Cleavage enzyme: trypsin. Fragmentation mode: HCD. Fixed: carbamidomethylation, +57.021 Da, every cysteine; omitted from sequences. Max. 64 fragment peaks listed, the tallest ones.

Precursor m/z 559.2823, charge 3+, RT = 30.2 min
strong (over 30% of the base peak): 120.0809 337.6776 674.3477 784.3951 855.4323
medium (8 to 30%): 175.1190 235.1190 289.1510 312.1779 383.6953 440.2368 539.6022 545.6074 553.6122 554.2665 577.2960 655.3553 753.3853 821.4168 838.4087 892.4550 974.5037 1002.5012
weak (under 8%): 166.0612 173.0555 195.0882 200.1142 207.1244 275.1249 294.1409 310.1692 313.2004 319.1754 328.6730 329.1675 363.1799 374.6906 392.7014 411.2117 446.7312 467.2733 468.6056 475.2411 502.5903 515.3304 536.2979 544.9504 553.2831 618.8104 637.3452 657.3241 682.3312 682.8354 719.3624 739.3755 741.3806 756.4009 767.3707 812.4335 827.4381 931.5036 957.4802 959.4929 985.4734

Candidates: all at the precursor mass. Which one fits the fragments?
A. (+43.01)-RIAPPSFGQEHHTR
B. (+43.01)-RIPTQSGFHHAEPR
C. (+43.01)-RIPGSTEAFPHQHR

The answer is C.

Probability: 0.90
Fragment assignments: 175.1190 is y1 | 312.1779 is y2 | 440.2368 is y3 | 577.2960 is y4 | 289.1510 is y4 2+ | 674.3477 is y5 | 337.6776 is y5 2+ | 821.4168 is y6 | 411.2117 is y6 2+ | 892.4550 is y7 | 446.7312 is y7 2+ | 682.3312 is y12 2+ | 200.1142 is b1 | 313.2004 is b2 | 467.2733 is b4 | 655.3553 is b6 | 784.3951 is b7 | 392.7014 is b7 2+ | 855.4323 is b8 | 1002.5012 is b9 | 618.8104 is b11 2+ | 682.8354 is b12 2+ | 657.3241 is y5-NH3 | 329.1675 is y5-NH3 2+ | 536.2979 is b5-H2O | 637.3452 is b6-H2O | 319.1754 is b6-H2O 2+ | 767.3707 is b7-NH3 | 383.6953 is b7-H2O 2+ | 838.4087 is b8-NH3 | 985.4734 is b9-NH3 | 756.4009 is a7 | 827.4381 is a8 | 974.5037 is a9 | 553.2831 is prec-H2O 3+ | 553.6122 is prec-NH3 3+ | 207.1244 is PH-CO internal | 235.1190 is PH internal | 363.1799 is PHQ internal | 120.0809 is immonium F